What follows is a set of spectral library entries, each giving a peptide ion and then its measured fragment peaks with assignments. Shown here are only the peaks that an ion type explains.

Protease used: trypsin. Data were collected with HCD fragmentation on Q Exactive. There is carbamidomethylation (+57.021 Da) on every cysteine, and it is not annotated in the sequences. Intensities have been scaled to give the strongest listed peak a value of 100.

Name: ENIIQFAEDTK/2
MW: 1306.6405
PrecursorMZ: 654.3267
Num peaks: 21
120.081 56 imm. F
129.102 59 y1-H2O
130.087 17 y1-NH3
147.113 24 y1
201.087 10 internal-AE
216.098 14 a2
226.082 53 b2-H2O
242.150 16 internal-IQ
244.093 100 b2
248.161 54 y2
339.167 31 b3-H2O
357.177 24 b3
363.188 22 y3
474.219 10 y4-H2O
492.232 15 y4
563.268 30 y5
710.337 41 y6
820.386 10 y7-H2O
821.368 30 y7-NH3
838.392 23 y7
951.479 36 y8
P(correct): 0.99

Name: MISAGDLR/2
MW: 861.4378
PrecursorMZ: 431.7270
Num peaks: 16
131.082 5 internal-SA-CO
158.093 9 y1-NH3
159.076 6 internal-SA
173.129 4 internal-IS-CO
175.119 40 y1
201.123 5 internal-IS
217.137 98 a2
245.132 7 b2
271.176 7 y2-NH3
288.203 100 y2
331.125 5 internal-SAGD
460.253 4 y4
531.284 7 y5
601.295 3 y6-NH3
618.321 70 y6
731.405 10 y7
P(correct): 0.99

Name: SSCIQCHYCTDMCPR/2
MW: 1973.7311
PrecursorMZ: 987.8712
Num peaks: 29
133.043 79 imm. C(cam)
175.119 22 y1
242.151 8 internal-IQ
246.127 19 internal-CI-CO
255.146 29 y2-NH3
272.172 39 y2
274.124 8 internal-CI
298.098 10 internal-CH
317.092 60 b3-H2O
335.102 53 b3
432.204 16 y3
448.185 16 b4
461.161 7 internal-CHY
563.245 100 y4
576.247 10 b5
678.266 9 y5
700.255 8 y10 2+
779.320 16 y6
845.334 11 a7
873.332 11 b7
939.352 57 y7
978.872 10 prec-H2O 2+
979.366 14 prec-NH3 2+
1036.392 11 b8
1102.411 100 y8
1239.472 63 y9
1399.497 31 y10
1412.502 9 b11
1527.557 24 y11
P(correct): 0.99

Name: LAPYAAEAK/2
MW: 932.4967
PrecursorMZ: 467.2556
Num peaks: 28
129.103 75 y1-H2O
130.087 32 y1-NH3
136.076 28 imm. Y
143.082 14 internal-AA
147.113 38 y1
157.134 55 a2
169.098 12 internal-AP
185.129 22 b2
200.139 9 y2-H2O
201.087 12 internal-AE
201.124 17 y2-NH3
218.150 76 y2
233.129 100 internal-PY-CO
261.124 41 internal-PY
272.124 20 internal-AAE
306.146 12 internal-YAA
329.183 21 y3-H2O
332.161 43 internal-APY
343.161 10 internal-AAEA
347.195 15 y3
375.196 43 y7 2+
403.196 21 internal-APYA
418.230 30 y4
489.267 85 y5
532.240 22 internal-PYAAE
603.278 10 internal-PYAAEA
652.331 76 y6
749.384 47 y7
P(correct): 0.99